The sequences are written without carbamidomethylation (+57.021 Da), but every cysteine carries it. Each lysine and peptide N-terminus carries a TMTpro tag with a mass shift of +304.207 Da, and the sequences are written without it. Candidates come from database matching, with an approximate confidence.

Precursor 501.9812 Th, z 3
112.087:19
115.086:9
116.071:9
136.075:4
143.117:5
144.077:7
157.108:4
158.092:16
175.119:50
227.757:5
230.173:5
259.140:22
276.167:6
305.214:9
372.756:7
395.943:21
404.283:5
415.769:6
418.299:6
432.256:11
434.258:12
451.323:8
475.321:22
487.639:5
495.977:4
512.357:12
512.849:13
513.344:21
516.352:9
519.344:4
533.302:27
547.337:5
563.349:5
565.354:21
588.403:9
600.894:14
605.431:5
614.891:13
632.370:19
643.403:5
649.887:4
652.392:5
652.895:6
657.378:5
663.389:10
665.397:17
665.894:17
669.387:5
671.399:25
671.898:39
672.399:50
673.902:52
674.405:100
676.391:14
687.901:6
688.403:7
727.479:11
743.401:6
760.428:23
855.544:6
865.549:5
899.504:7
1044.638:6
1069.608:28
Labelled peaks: 175.119 y1 +R | 276.167 y2 +T | 432.256 y4 +GV | 533.302 y5 +T | 632.370 y6 +V | 760.428 y7 +Q | 418.299 b1 +L | 475.321 b2 +G | 588.403 b3 +L | 372.756 b4^2 +R | 565.354 b8^2 | 614.891 b9^2 +V | 157.108 y1-H2O | 158.092 y1-NH3 | 259.140 y2-NH3 | 743.401 y7-NH3 | 899.504 y8-NH3 | 1069.608 y10-NH3 | 727.479 b4-NH3 | 855.544 b5-NH3 | 495.977 precursor-H2O^3 | 112.087 imm R-NH3 | 305.214 tag ion
Suggested sequence: LGLRQVTGVTR
Certainty: high, 99%
Alternative assignments: none in contention
Modifications: only the fixed ones; Chemical formula: C59[13C]7H119N19[15N]2O18; Precursor error: +0.0 ppm; Explained intensity: 38%; Backbone bonds with an ion: 10 of 10; Species: Homo sapiens; Stretches of unproven order: none

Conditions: This one is from Homo sapiens. Experimental condition: material: cells. Protease: trypsin. Which fragmentation method? HCD.